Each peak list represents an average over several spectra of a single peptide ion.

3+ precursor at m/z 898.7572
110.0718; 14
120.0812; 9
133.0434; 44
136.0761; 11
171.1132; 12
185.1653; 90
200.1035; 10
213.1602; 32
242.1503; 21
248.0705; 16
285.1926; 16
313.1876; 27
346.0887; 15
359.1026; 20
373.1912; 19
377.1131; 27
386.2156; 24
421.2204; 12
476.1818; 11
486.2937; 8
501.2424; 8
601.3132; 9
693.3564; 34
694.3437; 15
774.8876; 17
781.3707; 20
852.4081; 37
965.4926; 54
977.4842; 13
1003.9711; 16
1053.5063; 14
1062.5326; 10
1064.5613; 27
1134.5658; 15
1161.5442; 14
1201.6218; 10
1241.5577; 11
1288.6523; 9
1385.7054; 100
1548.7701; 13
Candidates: {"VIC[+57.0215]SEVDDDLYPSHVIASGMLMSR": "99%"}
Modified residues: carbamidomethylation on C3
Elemental formula: C114H184N30O39S3
Monoisotopic mass: 2693.2499 Da
Intensity explained: 80%
Cleavages seen: 13 of 23
Residues whose order the peaks leave open: V1-I2, S4-E5, D7-L10, G19-R24
Peak assignments:
mz,ion
694.3437,y6
781.3707,y7
852.4081,y8
965.4926,y9
1064.5613,y10
1201.6218,y11
601.3132,y11^2
1288.6523,y12
1385.7054,y13
693.3564,y13^2
1548.7701,y14
774.8876,y14^2
1003.9711,y18^2
1053.5063,y19^2
1161.5442,y21^2
1241.5577,y22^2
213.1602,b2
373.1912,b3
185.1653,a2
248.0705,internal-C[+57.0215]S
346.0887,internal-DDD
359.1026,internal-C[+57.0215]SE-H2O
377.1131,internal-C[+57.0215]SE
421.2204,internal-PSHV
476.1818,internal-C[+57.0215]SEV
110.0718,immonium H
133.0434,immonium C(cam)
136.0761,immonium Y

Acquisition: Material from Escherichia coli was analysed. Peptide fragmentation: HCD.